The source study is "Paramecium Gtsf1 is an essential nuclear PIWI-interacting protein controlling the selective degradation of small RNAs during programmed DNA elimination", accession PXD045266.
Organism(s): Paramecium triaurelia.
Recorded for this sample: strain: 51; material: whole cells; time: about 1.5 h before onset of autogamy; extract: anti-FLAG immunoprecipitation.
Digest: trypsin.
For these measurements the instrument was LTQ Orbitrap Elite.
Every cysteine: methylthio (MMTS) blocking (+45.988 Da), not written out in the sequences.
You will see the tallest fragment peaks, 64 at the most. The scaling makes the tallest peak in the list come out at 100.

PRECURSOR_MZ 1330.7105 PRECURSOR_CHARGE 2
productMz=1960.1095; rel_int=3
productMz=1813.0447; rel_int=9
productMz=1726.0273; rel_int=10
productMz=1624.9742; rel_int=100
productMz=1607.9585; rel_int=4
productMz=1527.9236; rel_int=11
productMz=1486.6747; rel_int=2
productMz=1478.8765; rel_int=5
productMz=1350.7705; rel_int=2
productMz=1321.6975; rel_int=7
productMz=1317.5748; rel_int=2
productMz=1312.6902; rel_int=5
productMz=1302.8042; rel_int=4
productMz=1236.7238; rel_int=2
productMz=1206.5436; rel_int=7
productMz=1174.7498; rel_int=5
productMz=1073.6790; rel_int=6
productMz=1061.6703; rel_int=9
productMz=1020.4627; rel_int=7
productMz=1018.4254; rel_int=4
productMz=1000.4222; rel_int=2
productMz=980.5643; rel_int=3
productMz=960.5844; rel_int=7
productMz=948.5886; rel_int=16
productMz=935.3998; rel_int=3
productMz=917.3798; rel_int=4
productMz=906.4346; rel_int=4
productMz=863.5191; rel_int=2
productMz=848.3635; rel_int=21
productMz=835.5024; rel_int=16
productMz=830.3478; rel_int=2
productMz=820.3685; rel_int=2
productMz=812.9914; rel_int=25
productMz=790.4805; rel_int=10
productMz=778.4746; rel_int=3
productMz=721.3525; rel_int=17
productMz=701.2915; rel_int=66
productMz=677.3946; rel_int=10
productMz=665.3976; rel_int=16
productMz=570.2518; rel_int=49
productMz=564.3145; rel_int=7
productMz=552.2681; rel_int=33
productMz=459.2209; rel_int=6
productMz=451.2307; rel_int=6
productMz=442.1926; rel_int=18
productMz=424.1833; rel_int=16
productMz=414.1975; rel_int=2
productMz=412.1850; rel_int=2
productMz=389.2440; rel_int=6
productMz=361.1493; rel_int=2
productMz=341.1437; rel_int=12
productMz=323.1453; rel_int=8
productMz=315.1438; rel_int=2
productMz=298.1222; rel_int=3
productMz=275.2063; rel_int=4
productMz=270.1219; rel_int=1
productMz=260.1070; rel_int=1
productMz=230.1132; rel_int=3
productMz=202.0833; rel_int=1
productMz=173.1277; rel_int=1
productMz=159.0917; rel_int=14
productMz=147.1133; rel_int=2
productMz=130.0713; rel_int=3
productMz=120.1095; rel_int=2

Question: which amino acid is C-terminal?
K, that is, lysine.

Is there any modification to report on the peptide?
Yes, modified as follows: cyclisation to pyroglutamate on the N-terminus.

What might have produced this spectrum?
1) (-17.03)-QTQTQMFSTPPQQLILGIIYNKK (high, 99%)

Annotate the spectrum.
y1 at 147.1133, TQ internal at 230.1132, QM internal at 260.1070, y2 at 275.2063, b3 at 341.1437, y3 at 389.2440, a4 at 414.1975, b4-H2O at 424.1833, b4 at 442.1926, PPQQ internal at 451.2307, TQTQ internal at 459.2209, PPQQL internal at 564.3145, b5 at 570.2518, y5 at 665.3976, PPQQLI internal at 677.3946, b6 at 701.2915, y6 at 778.4746, y14 2+ at 812.9914, a7 at 820.3685, b7-H2O at 830.3478, y7 at 835.5024, b7 at 848.3635, y15 2+ at 863.5191, b8-H2O at 917.3798, b8 at 935.3998, y8 at 948.5886, y17 2+ at 980.5643, b9-H2O at 1018.4254, y9 at 1061.6703, y10 at 1174.7498, y11 at 1302.8042, precursor-H2O 2+ at 1321.6975, b13 at 1486.6747, y13 at 1527.9236, y14-NH3 at 1607.9585, y14 at 1624.9742, y15 at 1726.0273, y16 at 1813.0447, y17 at 1960.1095

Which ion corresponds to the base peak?
m/z 1624.9742 represents y14, namely the last 14 residues (PPQQLILGIIYNKK), charge 1+.

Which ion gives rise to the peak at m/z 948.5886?
m/z 948.5886 is identified as y8, representing the last 8 residues (LGIIYNKK), charge 1+.

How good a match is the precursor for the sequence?
Since the calculated m/z is 1330.7095, the error works out to +0.8 ppm.

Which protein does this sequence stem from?
Uncharacterized protein (POCTA_138.1.T0710179, A0A8S1VPL6, Paramecium octaurelia), residues 377 to 399; the same sequence is also encoded elsewhere (other genes: 1).